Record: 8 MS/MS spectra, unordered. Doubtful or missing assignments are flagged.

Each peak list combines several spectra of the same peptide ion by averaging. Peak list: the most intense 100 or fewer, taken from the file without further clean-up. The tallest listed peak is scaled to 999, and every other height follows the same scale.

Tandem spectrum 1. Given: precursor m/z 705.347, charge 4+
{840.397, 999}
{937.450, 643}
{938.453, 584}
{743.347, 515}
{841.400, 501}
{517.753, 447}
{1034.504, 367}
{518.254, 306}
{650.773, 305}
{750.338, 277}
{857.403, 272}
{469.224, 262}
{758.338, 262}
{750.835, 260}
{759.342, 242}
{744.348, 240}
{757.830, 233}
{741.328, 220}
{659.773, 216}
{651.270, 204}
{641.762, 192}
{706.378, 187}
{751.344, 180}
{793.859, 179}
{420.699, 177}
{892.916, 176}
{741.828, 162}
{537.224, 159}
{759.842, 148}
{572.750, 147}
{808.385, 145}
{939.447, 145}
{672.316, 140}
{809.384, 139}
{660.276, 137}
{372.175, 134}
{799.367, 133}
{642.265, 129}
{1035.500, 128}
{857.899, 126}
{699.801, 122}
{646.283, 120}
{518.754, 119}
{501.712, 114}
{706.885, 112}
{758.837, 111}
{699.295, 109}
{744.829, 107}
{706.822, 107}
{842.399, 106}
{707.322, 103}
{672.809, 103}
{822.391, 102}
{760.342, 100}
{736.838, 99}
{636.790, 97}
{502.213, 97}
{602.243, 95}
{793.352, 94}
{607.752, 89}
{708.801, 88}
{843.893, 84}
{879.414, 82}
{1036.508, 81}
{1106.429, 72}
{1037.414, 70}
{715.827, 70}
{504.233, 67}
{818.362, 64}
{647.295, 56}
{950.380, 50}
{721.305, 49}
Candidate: AKPPPAGDSGDHAAASSPVAPPPPPDSEAK (prob. 90%)
Calculated monoisotopic mass: 2817.3570 Da; Intensity explained: 59%; Bonds covered: 9 of 29
Peak identities: y7^2+ 372.175, y8^2+ 420.699, y9^2+ 469.224, internal PPPPD 504.233, y10^2+ 517.753, y10^2+ iso1 518.254, y10^2+ iso2 518.754, b14^2+ 636.790, y6 646.283, y6 iso1 647.295, b15^2+ 672.316, b15^2+ iso1 672.809, b16^2+ 715.827, y7 743.347, y7 iso1 744.348, b17-H2O^2+ 750.338, b17-H2O^2+ iso1 750.835, b17-H2O^2+ iso2 751.344, b18-NH3^2+ 799.367, y8-H2O 822.391, y8 840.397, y8 iso1 841.400, y8 iso2 842.399, b19^2+ 857.403, b19^2+ iso1 857.899, b20^2+ 892.916, y9 937.450, y9 iso1 938.453, y9 iso2 939.447, y10 1034.504, y10 iso1 1035.500, y10 iso2 1036.508

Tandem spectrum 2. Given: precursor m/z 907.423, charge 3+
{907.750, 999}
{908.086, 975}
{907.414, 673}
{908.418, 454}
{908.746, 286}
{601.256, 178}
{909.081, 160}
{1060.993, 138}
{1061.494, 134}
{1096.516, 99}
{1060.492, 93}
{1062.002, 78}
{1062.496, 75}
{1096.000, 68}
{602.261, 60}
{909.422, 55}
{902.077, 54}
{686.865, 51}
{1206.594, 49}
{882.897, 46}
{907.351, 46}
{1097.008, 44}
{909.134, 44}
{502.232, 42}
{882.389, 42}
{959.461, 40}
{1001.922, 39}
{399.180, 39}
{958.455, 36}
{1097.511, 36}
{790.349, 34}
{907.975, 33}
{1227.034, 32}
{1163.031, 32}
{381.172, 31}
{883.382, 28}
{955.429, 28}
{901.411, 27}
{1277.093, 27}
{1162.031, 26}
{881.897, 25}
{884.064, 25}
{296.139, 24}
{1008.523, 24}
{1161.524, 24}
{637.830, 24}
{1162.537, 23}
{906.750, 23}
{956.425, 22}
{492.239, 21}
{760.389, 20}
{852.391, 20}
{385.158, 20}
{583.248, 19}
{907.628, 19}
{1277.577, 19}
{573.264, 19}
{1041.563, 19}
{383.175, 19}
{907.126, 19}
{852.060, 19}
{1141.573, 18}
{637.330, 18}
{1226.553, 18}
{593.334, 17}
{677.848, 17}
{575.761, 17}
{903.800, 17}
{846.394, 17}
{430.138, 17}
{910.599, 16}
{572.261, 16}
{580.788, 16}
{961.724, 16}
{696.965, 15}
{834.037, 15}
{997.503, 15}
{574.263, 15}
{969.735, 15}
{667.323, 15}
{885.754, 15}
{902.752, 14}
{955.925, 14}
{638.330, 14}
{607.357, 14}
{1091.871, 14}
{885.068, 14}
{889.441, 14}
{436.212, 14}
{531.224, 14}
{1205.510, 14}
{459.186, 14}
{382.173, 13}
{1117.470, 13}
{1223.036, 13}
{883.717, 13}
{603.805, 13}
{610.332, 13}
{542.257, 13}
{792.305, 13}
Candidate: APTEMAPLFPGC(cam)DYEHWLIVMDK (prob. 90%)
Calculated monoisotopic mass: 2719.2485 Da; Intensity explained: 72%; Bonds covered: 9 of 22
Peak identities: b4-H2O 381.172, b4-H2O iso1 382.173, b4 399.180, internal PGC(cam)D 430.138, internal PTEM 459.186, y4 492.239, a6 573.264, a6 iso1 574.263, b6-H2O 583.248, b6 601.256, b6 iso1 602.261, y10^2+ 667.323, y14^2+ 881.897, y14^2+ iso1 882.389, y14^2+ iso2 882.897, precursor-H2O^3+ 901.411, precursor^3+ 907.414, precursor^3+ iso1 907.750, precursor^3+ iso2 908.086, precursor^3+ iso3 908.418, y15^2+ 955.429, y15^2+ iso1 955.925, y15^2+ iso2 956.425, b9 958.455, b9 iso1 959.461, b17^2+ 1001.922, y8 1041.563, y17^2+ 1060.492, y17^2+ iso1 1060.993, y17^2+ iso2 1061.494, y17^2+ iso3 1062.002, y18^2+ 1096.000, y18^2+ iso1 1096.516, y18^2+ iso2 1097.008, y18^2+ iso3 1097.511, y19^2+ 1161.524, y19^2+ iso1 1162.031, y19^2+ iso2 1162.537, y19^2+ iso3 1163.031

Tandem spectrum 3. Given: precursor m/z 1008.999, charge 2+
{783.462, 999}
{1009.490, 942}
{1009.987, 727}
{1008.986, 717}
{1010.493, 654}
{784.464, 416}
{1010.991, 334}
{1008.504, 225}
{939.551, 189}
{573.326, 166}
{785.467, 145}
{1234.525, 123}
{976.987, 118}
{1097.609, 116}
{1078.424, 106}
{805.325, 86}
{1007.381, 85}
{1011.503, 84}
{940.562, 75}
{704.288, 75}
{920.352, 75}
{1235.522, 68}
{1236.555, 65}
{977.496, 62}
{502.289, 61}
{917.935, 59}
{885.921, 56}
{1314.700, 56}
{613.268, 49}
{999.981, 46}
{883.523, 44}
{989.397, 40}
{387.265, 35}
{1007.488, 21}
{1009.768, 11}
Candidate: ALEGDM(ox)ATDSAGVPLADVLR (prob. 90%)
Calculated monoisotopic mass: 2015.9834 Da; Intensity explained: 85%; Bonds covered: 9 of 19
Peak identities: y3 387.265, y4 502.289, y5 573.326, b7 704.288, y7 783.462, y7 iso1 784.464, y7 iso2 785.467, b8 805.325, b9 920.352, y9 939.551, y9 iso1 940.562, precursor-CH4SO^2+ 976.987, precursor-CH4SO^2+ iso1 977.496, precursor-H2O^2+ 999.981, b10 1007.381, precursor^2+ 1008.986, precursor^2+ iso1 1009.490, precursor^2+ iso2 1009.987, precursor^2+ iso3 1010.493, b11 1078.424, y11 1097.609, b13 1234.525, b13 iso1 1235.522

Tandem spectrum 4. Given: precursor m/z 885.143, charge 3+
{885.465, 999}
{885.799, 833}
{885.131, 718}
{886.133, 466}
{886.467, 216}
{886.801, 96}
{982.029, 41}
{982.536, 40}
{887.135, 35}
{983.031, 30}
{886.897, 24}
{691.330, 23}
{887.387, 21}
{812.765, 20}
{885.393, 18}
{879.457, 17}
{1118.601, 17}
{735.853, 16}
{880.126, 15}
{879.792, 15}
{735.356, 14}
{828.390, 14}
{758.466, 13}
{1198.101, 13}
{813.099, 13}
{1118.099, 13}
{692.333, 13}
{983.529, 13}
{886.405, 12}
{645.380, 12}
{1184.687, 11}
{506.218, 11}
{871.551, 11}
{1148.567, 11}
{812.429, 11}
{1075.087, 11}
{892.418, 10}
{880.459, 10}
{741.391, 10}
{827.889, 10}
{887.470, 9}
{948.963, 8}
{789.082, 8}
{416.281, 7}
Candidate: AFAESGKPIASIC(cam)HGQQILSAAGVLK (prob. 90%)
Calculated monoisotopic mass: 2652.4058 Da; Intensity explained: 87%; Bonds covered: 11 of 25
Peak identities: y4 416.281, b5 506.218, y7 645.380, b7 691.330, b7 iso1 692.333, b14^2+ 735.356, b14^2+ iso1 735.853, y14^2+ 741.391, y8 758.466, y24^3+ 812.429, y24^3+ iso1 812.765, y24^3+ iso2 813.099, b16^2+ 827.889, b16^2+ iso1 828.390, y9 871.551, precursor-NH3^3+ 879.457, precursor-NH3^3+ iso1 879.792, precursor-NH3^3+ iso2 880.126, precursor-NH3^3+ iso3 880.459, precursor^3+ 885.131, precursor^3+ iso1 885.465, precursor^3+ iso2 885.799, precursor^3+ iso3 886.133, y19^2+ 982.029, y19^2+ iso1 982.536, y19^2+ iso2 983.031, y19^2+ iso3 983.529, y22^2+ 1118.099, y22^2+ iso1 1118.601, y12 1184.687

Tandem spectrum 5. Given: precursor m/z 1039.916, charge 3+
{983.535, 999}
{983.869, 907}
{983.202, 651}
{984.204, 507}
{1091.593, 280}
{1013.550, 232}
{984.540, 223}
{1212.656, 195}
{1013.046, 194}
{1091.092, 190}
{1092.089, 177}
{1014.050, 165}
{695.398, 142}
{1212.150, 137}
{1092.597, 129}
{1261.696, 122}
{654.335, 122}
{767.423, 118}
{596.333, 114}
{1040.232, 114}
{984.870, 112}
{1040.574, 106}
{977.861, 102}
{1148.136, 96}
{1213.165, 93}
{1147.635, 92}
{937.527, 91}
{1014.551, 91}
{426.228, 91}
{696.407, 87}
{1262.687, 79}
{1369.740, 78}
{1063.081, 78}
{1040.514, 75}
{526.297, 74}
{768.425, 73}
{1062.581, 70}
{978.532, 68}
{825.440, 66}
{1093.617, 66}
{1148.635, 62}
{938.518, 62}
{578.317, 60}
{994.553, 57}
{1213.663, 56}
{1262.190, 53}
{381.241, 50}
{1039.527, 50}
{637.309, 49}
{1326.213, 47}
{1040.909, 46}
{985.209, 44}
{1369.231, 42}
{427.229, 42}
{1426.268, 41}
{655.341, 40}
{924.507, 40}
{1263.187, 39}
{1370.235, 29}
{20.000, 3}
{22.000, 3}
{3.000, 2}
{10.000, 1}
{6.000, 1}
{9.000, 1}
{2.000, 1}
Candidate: AVPLSQVELGVPTILVMGSEGTGLRPLVER (prob. 60%)
Peak identities: b4 381.241, internal PLSQ 426.228, internal PLSQ iso1 427.229, b6-H2O 578.317, b6 596.333, internal PLSQVE 654.335, internal PLSQVE iso1 655.341, b7 695.398, b7 iso1 696.407, b9 937.527, b9 iso1 938.518, y28^3+ 983.202, y28^3+ iso1 983.535, y28^3+ iso2 983.869, y28^3+ iso3 984.204, b10 994.553, y19^2+ 1013.046, y19^2+ iso1 1013.550, y19^2+ iso2 1014.050, y19^2+ iso3 1014.551, y20^2+ 1062.581, y20^2+ iso1 1063.081, y21^2+ 1091.092, y21^2+ iso1 1091.593, y21^2+ iso2 1092.089, y21^2+ iso3 1092.597, b11 1093.617, y22^2+ 1147.635, y22^2+ iso1 1148.136, y22^2+ iso2 1148.635, y23^2+ 1212.150, y23^2+ iso1 1212.656, y23^2+ iso2 1213.165, y23^2+ iso3 1213.663, y24^2+ 1261.696, y24^2+ iso1 1262.190, y24^2+ iso2 1262.687, y24^2+ iso3 1263.187, y26^2+ 1369.231, y26^2+ iso1 1369.740, y26^2+ iso2 1370.235

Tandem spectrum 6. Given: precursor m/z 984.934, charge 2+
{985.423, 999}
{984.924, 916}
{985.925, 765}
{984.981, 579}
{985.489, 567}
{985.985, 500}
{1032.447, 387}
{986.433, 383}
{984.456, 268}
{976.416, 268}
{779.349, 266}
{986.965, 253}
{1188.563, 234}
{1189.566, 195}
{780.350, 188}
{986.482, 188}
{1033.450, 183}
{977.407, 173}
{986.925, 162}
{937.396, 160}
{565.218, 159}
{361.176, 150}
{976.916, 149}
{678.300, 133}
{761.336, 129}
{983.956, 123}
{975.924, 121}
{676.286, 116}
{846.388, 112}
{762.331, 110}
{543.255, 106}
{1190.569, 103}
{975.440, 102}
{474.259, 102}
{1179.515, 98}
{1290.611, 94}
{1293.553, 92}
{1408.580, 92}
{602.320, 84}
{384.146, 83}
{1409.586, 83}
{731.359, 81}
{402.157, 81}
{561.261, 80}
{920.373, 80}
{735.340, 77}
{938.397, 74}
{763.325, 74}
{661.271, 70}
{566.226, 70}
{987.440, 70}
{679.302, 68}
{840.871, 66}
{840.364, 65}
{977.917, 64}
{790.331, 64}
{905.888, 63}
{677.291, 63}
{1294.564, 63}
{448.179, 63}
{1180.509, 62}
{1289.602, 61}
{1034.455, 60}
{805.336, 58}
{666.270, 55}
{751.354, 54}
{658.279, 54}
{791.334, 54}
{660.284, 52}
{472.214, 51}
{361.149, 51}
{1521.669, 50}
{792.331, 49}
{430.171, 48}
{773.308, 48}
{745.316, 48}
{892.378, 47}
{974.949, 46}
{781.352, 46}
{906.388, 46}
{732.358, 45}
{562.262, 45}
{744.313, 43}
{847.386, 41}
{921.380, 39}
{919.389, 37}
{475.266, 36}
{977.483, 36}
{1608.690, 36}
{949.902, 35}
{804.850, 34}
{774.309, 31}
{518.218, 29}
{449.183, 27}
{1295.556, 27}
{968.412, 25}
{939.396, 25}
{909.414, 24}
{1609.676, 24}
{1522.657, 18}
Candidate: ASMASLDNFGEDEQIDAR (prob. 99%)
Calculated monoisotopic mass: 1967.8531 Da; Intensity explained: 59%; Bonds covered: 14 of 17
Peak identities: b4 361.149, y3 361.176, b5-H2O 430.171, b5 448.179, b5 iso1 449.183, y4 474.259, y4 iso1 475.266, b6-H2O 543.255, b6 561.261, b6 iso1 562.262, y5 602.320, b7-H2O 658.279, b7 676.286, b7 iso1 677.291, y6 731.359, y6 iso1 732.358, y13^2+ 761.336, a8 762.331, a8 iso1 763.325, b8-NH3 773.308, b8-NH3 iso1 774.309, b8 790.331, b8 iso1 791.334, b8 iso2 792.331, y14^2+ 804.850, y15^2+ 840.364, y15^2+ iso1 840.871, y7 846.388, y7 iso1 847.386, y16^2+ 905.888, y16^2+ iso1 906.388, a9 909.414, b9-H2O 919.389, b9-NH3 920.373, b9-NH3 iso1 921.380, b9 937.396, b9 iso1 938.397, b9 iso2 939.396, y8 975.440, precursor-H2O^2+ 975.924, precursor-NH3^2+ 976.416, precursor-NH3^2+ iso1 976.916, precursor-NH3^2+ iso2 977.407, precursor-NH3^2+ iso3 977.917, precursor^2+ 984.924, precursor^2+ iso1 985.423, precursor^2+ iso2 985.925, precursor^2+ iso3 986.433, y9 1032.447, y9 iso1 1033.450, y9 iso2 1034.455, y10 1179.515, y10 iso1 1180.509, y11 1293.553, y11 iso1 1294.564, y11 iso2 1295.556, y12 1408.580, y12 iso1 1409.586, y13 1521.669, y13 iso1 1522.657

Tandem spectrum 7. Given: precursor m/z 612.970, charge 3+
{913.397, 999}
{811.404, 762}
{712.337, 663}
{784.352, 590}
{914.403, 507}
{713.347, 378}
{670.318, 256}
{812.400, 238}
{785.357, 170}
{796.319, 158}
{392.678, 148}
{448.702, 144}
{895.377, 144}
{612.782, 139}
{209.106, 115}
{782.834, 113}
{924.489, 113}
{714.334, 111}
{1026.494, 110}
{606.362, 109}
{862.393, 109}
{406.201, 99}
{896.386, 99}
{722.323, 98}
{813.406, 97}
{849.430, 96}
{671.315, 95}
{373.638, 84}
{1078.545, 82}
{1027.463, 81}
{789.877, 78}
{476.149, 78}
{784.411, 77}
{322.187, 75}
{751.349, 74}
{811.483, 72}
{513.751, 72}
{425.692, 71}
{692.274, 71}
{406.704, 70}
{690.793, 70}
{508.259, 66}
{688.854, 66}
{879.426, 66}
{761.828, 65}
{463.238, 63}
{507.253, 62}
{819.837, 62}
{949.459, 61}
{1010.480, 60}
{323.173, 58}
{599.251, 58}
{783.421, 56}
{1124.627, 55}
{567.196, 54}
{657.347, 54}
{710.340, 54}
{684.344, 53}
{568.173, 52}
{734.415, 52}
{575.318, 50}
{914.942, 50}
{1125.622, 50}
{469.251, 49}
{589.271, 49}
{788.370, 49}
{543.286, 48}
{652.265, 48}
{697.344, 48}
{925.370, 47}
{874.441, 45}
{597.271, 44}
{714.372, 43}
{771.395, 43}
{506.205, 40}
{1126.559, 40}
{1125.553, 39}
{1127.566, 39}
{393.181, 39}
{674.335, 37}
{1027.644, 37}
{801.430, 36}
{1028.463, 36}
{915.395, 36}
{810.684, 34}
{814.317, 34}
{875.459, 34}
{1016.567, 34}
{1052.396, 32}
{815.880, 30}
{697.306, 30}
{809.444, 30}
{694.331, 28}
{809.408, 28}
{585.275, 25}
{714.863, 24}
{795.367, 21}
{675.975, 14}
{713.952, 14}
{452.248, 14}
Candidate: AHIFDQVIENYC(cam)ISK (prob. 99%)
Calculated monoisotopic mass: 1835.8876 Da; Intensity explained: 62%; Bonds covered: 9 of 14
Peak identities: b2 209.106, b3 322.187, y6^2+ 392.678, y6^2+ iso1 393.181, b7^2+ 406.201, b7^2+ iso1 406.704, y7-NH3^2+ 448.702, b4 469.251, y4 507.253, y8^2+ 513.751, y5 670.318, y5 iso1 671.315, a6 684.344, b6-H2O 694.331, b6 712.337, b6 iso1 713.347, y6 784.352, y6 iso1 785.357, b7 811.404, b7 iso1 812.400, b7 iso2 813.406, y14-H2O^2+ 874.441, y7-H2O 895.377, y7-H2O iso1 896.386, y7 913.397, y7 iso1 914.403, y7 iso2 915.395, b8 924.489, y8 1026.494, y9 1125.553, y9 iso1 1126.559, y9 iso2 1127.566

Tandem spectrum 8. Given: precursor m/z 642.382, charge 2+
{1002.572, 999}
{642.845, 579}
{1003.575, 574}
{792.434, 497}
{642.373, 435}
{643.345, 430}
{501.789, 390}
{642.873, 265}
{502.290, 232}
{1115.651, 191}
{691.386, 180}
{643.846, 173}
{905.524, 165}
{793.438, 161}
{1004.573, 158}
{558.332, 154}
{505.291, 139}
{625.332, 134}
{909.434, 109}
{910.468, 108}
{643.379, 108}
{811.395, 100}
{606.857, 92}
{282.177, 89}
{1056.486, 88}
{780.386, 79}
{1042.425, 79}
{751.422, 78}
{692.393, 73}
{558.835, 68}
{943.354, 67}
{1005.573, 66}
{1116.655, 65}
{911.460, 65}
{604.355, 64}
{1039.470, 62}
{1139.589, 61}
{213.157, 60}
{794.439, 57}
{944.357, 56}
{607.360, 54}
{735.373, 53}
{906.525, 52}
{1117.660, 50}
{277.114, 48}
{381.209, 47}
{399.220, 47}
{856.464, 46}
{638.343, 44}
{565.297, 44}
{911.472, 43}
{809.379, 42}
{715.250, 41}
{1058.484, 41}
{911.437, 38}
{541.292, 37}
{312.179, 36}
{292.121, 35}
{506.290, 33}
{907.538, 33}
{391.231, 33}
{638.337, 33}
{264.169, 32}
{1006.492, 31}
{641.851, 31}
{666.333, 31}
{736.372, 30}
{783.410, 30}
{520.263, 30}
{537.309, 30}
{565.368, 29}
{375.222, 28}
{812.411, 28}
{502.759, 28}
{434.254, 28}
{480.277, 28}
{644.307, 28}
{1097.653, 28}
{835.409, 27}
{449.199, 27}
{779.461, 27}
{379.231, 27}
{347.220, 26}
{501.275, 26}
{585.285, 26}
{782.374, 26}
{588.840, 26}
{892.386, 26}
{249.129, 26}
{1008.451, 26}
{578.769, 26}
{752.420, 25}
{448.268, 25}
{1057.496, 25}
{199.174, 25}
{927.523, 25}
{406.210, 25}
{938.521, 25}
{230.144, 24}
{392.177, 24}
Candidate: APLPITSVGTLSK (prob. 99%)
Calculated monoisotopic mass: 1282.7497 Da; Intensity explained: 59%; Bonds covered: 10 of 12
Peak identities: b3-H2O 264.169, b3 282.177, y3 347.220, b4 379.231, internal PITS 399.220, y4 448.268, y10^2+ 501.789, y10^2+ iso1 502.290, y5 505.291, y5 iso1 506.290, y11^2+ 558.332, y11^2+ iso1 558.835, y6 604.355, y12^2+ 606.857, y12^2+ iso1 607.360, precursor^2+ 642.373, precursor^2+ iso1 642.873, precursor^2+ iso2 643.379, y7 691.386, y7 iso1 692.393, b8 779.461, y8 792.434, y8 iso1 793.438, y8 iso2 794.439, y9 905.524, y9 iso1 906.525, y9 iso2 907.538, y10 1002.572, y10 iso1 1003.575, y10 iso2 1004.573, y10 iso3 1005.573, y11-H2O 1097.653, y11 1115.651, y11 iso1 1116.655, y11 iso2 1117.660

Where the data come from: Source species: Zea mays. The spectra were recorded with CID fragmentation.